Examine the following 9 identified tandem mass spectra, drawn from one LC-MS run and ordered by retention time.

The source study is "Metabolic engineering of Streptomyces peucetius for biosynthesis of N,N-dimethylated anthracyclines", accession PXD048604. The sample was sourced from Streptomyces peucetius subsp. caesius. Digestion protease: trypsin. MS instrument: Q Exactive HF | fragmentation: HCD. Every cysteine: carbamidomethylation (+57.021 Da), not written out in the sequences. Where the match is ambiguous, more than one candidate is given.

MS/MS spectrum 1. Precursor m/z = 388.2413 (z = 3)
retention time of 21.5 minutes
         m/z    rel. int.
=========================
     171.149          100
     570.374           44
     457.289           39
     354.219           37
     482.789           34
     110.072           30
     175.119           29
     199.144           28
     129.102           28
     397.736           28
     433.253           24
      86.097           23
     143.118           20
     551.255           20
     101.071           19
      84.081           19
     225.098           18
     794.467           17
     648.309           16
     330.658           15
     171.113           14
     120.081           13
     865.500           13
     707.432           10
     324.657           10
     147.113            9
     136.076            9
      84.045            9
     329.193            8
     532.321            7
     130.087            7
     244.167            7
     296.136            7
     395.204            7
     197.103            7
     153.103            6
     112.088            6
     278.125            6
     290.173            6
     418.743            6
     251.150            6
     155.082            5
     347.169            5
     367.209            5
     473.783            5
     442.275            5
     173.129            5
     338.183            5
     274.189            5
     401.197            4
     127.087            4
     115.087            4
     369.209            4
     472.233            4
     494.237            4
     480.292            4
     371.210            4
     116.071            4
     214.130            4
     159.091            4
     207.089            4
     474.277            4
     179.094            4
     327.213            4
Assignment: VVVASHLGRPK (firm)
Cleavages seen: 9 of 10 | From protein: Phosphoglycerate kinase (pgk, A0ABY6I3F0) | Position in protein: 55-65 | Order not shown by the fragments: G8-R9
Labelled peaks:
  84.081 immonium K-NH3
  86.097 immonium L/I
  110.072 immonium H
  112.088 immonium R-NH3
  129.102 y_1-H2O+
  130.087 y_1-NH3+
  143.118 internal VA-CO
  147.113 y_1+
  171.113 internal VA
  171.149 a_2+
  197.103 internal SH-CO
  199.144 b_2+
  207.089 internal SH-H2O
  214.130 internal GR
  225.098 internal SH
  244.167 y_2+
  251.150 internal HL
  278.125 internal ASH-H2O
  296.136 internal ASH
  327.213 internal LGR
  338.183 internal SHL
  354.219 y_6++
  395.204 internal VASH
  397.736 y_7++
  433.253 y_8++
  457.289 y_4+
  473.783 y_9-H2O++
  474.277 y_9-NH3++
  482.789 y_9++
  532.321 y_10++
  570.374 y_5+
  707.432 y_6+
  794.467 y_7+
  865.500 y_8+

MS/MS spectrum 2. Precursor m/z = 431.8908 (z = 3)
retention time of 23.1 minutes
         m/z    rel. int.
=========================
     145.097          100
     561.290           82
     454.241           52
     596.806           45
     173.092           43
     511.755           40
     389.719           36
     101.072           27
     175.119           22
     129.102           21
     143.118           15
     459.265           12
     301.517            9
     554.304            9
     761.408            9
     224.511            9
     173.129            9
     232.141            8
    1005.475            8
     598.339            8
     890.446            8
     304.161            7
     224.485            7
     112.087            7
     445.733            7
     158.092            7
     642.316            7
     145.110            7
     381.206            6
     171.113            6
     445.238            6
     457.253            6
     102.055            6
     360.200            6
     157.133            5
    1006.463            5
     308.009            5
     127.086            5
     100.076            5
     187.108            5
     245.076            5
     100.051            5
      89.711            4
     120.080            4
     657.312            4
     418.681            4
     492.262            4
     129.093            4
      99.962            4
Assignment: TAVDEYRVQGR (firm)
Cleavages seen: 9 of 10 | From protein: DNA gyrase subunit A (gyrA, A0ABY6I8N7) | Position in protein: 747-757 | Order not shown by the fragments: Y6-R7
Labelled peaks:
  101.072 immonium Q
  102.055 immonium E
  112.087 immonium R-NH3
  143.118 internal AV-CO
  145.097 a_2+
  158.092 y_1-NH3+
  171.113 internal AV
  173.092 b_2+
  175.119 y_1+
  232.141 y_2+
  245.076 internal DE
  360.200 y_3+
  381.206 y_6-NH3++
  389.719 y_6++
  445.238 y_7-H2O++
  445.733 y_7-NH3++
  454.241 y_7++
  459.265 y_4+
  511.755 y_8++
  561.290 y_9++
  596.806 y_10++
  598.339 y_5-NH3+
  761.408 y_6-NH3+
  890.446 y_7-NH3+
  1005.475 y_8-NH3+

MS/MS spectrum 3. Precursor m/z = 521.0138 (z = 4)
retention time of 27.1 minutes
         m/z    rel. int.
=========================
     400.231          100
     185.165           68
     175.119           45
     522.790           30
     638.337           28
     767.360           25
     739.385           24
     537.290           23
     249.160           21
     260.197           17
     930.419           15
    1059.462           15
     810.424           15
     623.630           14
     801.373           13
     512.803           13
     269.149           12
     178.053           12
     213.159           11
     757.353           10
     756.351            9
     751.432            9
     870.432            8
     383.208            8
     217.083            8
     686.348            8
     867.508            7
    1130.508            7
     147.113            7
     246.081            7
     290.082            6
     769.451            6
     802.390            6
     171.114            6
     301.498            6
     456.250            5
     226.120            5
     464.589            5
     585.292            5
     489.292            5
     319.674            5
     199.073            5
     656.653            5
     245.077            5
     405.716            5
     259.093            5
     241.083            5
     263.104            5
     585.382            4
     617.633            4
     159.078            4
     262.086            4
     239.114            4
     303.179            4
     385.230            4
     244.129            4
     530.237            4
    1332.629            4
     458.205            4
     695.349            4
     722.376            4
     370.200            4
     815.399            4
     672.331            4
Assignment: LVDEGRITEEEATTHPQR (firm)
Cleavages seen: 10 of 17 | From protein: Stp1/IreP family PP2C-type Ser/Thr phosphatase (OGH68_18780, A0ABY6I8K0) | Position in protein: 139-156 | Order not shown by the fragments: E4-E11
Labelled peaks:
  175.119 y_1+
  185.165 a_2+
  213.159 b_2+
  217.083 internal DE-CO
  226.120 internal PQ
  239.114 internal TH
  241.083 internal EE-H2O
  245.077 internal DE
  259.093 internal EE
  269.149 y_4++
  303.179 y_2+
  319.674 y_5++
  370.200 y_6++
  383.208 y_3-NH3+
  400.231 y_3+
  405.716 y_7++
  537.290 y_4+
  585.292 y_15+++
  623.630 y_16+++
  638.337 y_5+
  656.653 y_17+++
  739.385 y_6+
  810.424 y_7+

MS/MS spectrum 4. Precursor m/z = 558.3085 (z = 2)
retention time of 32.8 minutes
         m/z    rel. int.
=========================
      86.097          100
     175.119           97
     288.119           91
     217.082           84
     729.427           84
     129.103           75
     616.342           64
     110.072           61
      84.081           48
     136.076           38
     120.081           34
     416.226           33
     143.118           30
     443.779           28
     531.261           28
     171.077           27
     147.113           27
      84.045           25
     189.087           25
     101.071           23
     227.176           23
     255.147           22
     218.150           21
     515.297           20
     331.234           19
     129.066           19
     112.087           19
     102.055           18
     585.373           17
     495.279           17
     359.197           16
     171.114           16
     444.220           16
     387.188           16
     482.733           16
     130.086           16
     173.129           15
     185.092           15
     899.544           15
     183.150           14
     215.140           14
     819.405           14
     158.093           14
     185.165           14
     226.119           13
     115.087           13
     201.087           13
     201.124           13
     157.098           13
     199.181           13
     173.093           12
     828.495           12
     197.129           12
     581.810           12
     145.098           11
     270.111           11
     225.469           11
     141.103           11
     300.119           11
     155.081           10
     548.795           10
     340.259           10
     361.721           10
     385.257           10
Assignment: TDAVLTVGSPR (firm)
Cleavages seen: 7 of 10 | Order not shown by the fragments: T1-D2, G8-P10
Labelled peaks:
  86.097 immonium L/I
  112.087 immonium R-NH3
  129.103 internal VG-CO
  143.118 internal AV-CO
  157.098 internal VG
  158.093 y_1-NH3+
  171.114 internal AV
  173.129 internal TV-CO
  175.119 y_1+
  185.092 internal SP
  189.087 a_2+
  197.129 internal LT-H2O
  201.124 internal TV
  215.140 internal LT
  217.082 b_2+
  255.147 y_2-NH3+
  270.111 b_3-H2O+
  288.119 b_3+
  387.188 b_4+
  416.226 y_4+
  515.297 y_5+
  616.342 y_6+
  729.427 y_7+
  828.495 y_8+

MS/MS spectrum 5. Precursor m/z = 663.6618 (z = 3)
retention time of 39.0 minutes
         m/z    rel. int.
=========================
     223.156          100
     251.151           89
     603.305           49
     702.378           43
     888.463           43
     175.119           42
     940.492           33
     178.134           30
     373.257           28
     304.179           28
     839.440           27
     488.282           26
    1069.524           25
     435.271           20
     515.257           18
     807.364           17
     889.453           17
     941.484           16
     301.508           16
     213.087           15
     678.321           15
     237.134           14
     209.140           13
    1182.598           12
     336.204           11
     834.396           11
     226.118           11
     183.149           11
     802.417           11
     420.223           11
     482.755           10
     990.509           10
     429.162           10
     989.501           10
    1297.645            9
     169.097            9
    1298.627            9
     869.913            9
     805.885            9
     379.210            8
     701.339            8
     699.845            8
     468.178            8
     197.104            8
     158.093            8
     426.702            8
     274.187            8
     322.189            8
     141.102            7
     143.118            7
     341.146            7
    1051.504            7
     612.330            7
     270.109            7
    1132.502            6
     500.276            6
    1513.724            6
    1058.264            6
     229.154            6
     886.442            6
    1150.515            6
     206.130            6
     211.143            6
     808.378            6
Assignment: HLAGPDTDLETHVDDVVR (firm)
Cleavages seen: 16 of 17 | Order not shown by the fragments: H1-L2
Labelled peaks:
  158.093 y_1-NH3+
  175.119 y_1+
  209.140 internal HV-CO
  213.087 internal PD
  223.156 a_2+
  226.118 internal AGP
  237.134 internal HV
  251.151 b_2+
  270.109 internal GPD
  274.187 y_2+
  304.179 b_3-H2O+
  322.189 b_3+
  341.146 internal AGPD
  373.257 y_3+
  379.210 b_4+
  420.223 y_7++
  429.162 internal PDTD
  488.282 y_4+
  603.305 y_5+
  699.845 y_12++
  702.378 y_6+
  805.885 y_14++
  807.364 b_8+
  834.396 y_15++
  839.440 y_7+
  869.913 y_16++
  940.492 y_8+
  1051.504 y_9-H2O+
  1069.524 y_9+
  1182.598 y_10+
  1297.645 y_11+
  1513.724 y_13+

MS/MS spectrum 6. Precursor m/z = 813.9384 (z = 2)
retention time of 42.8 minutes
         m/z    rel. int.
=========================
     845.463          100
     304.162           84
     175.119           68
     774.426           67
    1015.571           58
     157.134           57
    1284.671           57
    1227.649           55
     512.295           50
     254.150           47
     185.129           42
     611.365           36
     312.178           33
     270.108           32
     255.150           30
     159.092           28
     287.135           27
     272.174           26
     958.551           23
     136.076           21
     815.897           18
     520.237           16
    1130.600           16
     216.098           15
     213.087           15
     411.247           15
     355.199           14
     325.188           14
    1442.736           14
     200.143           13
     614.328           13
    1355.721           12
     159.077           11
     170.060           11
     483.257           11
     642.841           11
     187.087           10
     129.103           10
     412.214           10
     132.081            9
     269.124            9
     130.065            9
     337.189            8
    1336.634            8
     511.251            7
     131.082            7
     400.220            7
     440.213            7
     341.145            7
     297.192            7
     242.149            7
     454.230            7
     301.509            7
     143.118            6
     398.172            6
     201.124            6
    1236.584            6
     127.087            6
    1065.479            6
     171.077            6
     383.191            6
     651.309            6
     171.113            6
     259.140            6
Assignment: ALSAGPDGLAYVTVHR (firm)
Cleavages seen: 14 of 15 | Order not shown by the fragments: A1-L2
Labelled peaks:
  131.082 internal SA-CO
  136.076 immonium Y
  143.118 internal GL-CO
  157.134 a_2+
  159.077 internal SA
  171.113 internal GL
  175.119 y_1+
  185.129 b_2+
  201.124 internal LS
  213.087 internal PD
  216.098 internal SAG
  242.149 internal GLA
  254.150 b_3-H2O+
  270.108 internal GPD
  312.178 y_2+
  325.188 b_4-H2O+
  341.145 internal AGPD
  383.191 internal PDGL
  400.220 b_5+
  411.247 y_3+
  454.230 internal PDGLA
  512.295 y_4+
  611.365 y_5+
  614.328 y_11++
  642.841 y_12++
  651.309 b_8-H2O+
  774.426 y_6+
  845.463 y_7+
  958.551 y_8+
  1015.571 y_9+
  1130.600 y_10+
  1227.649 y_11+
  1284.671 y_12+
  1355.721 y_13+
  1442.736 y_14+

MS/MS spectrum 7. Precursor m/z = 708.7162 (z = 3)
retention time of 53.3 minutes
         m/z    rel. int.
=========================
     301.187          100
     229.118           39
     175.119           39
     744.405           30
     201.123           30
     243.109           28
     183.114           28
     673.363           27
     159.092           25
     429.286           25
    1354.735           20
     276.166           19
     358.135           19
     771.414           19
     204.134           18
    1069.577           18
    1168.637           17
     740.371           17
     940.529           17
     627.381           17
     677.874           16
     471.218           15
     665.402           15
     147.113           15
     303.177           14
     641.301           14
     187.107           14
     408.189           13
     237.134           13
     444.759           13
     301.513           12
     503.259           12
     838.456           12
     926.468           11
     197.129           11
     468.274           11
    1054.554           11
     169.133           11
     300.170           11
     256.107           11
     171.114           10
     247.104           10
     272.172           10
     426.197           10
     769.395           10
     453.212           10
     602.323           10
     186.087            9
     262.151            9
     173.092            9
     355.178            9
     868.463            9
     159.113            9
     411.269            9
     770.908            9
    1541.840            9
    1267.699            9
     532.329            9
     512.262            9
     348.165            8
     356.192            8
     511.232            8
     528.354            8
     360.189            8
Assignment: LDGGQLWSVVEFQHVKPGK (firm)
Cleavages seen: 14 of 18 | From protein: Elongation factor P (efp, A0ABY6I264) | Position in protein: 15-33 | Order not shown by the fragments: L1-D2, G3-Q5, F12-Q13
Labelled peaks:
  147.113 y_1+
  159.092 immonium W
  186.087 internal GQ
  187.107 y_2-NH3+
  201.123 a_2+
  204.134 y_2+
  229.118 b_2+
  237.134 internal HV
  243.109 internal GGQ
  272.172 internal LW-CO
  300.170 internal LW
  301.187 y_3+
  356.192 internal GGQL
  358.135 internal DGGQ
  411.269 y_4-H2O+
  429.286 y_4+
  453.212 b_5-H2O+
  471.218 b_5+
  512.262 internal FQHV
  528.354 y_5+
  665.402 y_6+
  677.874 y_12++
  770.908 y_13++
  940.529 y_8+
  1069.577 y_9+
  1168.637 y_10+
  1267.699 y_11+
  1354.735 y_12+

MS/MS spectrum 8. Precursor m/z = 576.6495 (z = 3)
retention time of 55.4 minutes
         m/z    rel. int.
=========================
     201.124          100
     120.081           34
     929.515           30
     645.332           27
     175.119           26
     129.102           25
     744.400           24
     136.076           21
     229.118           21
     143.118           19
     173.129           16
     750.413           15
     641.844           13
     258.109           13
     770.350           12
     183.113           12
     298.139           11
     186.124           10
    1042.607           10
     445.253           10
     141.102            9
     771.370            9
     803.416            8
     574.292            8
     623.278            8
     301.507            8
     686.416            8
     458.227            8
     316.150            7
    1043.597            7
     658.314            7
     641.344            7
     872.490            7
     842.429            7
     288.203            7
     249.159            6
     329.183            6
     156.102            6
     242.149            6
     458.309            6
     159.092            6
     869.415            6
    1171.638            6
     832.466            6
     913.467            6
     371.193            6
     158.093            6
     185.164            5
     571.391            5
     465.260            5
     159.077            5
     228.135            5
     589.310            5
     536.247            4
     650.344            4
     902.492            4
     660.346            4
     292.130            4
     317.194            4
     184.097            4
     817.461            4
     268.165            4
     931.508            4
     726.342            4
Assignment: DLSLQEIGKVAEQAAR (firm)
Cleavages seen: 13 of 15 | Order not shown by the fragments: D1-L2
Labelled peaks:
  158.093 y_1-NH3+
  175.119 y_1+
  186.124 internal GK
  201.124 a_2+
  229.118 b_2+
  242.149 internal LQ
  258.109 internal QE
  298.139 b_3-H2O+
  316.150 b_3+
  317.194 y_3+
  329.183 internal SLQ
  371.193 internal LQE
  445.253 y_4+
  458.227 internal SLQE
  465.260 y_9++
  574.292 y_5+
  641.344 y_12-H2O++
  641.844 y_12-NH3++
  645.332 y_6+
  650.344 y_12++
  744.400 y_7+
  750.413 y_14++
  872.490 y_8+
  929.515 y_9+
  1042.607 y_10+
  1171.638 y_11+

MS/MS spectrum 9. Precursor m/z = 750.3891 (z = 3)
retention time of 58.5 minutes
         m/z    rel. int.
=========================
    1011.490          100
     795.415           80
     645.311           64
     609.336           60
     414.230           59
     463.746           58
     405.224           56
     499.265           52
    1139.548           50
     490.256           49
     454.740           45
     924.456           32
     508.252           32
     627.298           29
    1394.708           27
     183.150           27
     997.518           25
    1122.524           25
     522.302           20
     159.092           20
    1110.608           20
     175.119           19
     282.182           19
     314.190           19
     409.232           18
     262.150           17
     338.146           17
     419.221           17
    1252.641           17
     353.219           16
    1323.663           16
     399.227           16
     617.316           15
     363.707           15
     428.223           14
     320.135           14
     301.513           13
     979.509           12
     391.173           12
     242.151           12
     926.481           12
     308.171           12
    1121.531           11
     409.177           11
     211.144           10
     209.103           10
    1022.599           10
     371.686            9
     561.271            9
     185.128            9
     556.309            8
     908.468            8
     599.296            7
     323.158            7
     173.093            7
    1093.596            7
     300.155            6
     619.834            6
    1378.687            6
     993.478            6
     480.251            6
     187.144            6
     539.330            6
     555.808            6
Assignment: EAHAVHPIAALQSEWSLFSR (firm)
Cleavages seen: 16 of 19 | From protein: Aldo/keto reductase (OGH68_10775, A0ABY6I4U2) | Position in protein: 168-187 | Order not shown by the fragments: E1-H3, L17-F18
Labelled peaks:
  159.092 immonium W
  173.093 a_2+
  175.119 y_1+
  183.150 internal PI-CO
  185.128 internal IA
  209.103 internal AH
  211.144 internal PI
  242.151 internal LQ
  262.150 y_2+
  282.182 internal PIA
  308.171 internal HAV
  320.135 b_3-H2O+
  323.158 b_6++
  338.146 b_3+
  353.219 internal PIAA
  371.686 b_7++
  391.173 b_4-H2O+
  405.224 internal AVHP
  409.177 b_4+
  419.221 b_8-H2O++
  428.223 b_8++
  454.740 b_9-H2O++
  463.746 b_9++
  490.256 b_10-H2O++
  499.265 b_10++
  508.252 b_5+
  522.302 y_4+
  555.808 b_11++
  556.309 b_11++ isotope
  561.271 y_9-H2O++
  609.336 y_5+
  617.316 a_6+
  619.834 b_12++
  627.298 b_6-H2O+
  645.311 b_6+
  795.415 y_6+
  908.468 b_9-H2O+
  924.456 y_7+
  926.481 b_9+
  979.509 b_10-H2O+
  993.478 y_8-H2O+
  997.518 b_10+
  1011.490 y_8+
  1110.608 b_11+
  1121.531 y_9-H2O+
  1122.524 y_9-NH3+
  1139.548 y_9+
  1252.641 y_10+
  1323.663 y_11+
  1394.708 y_12+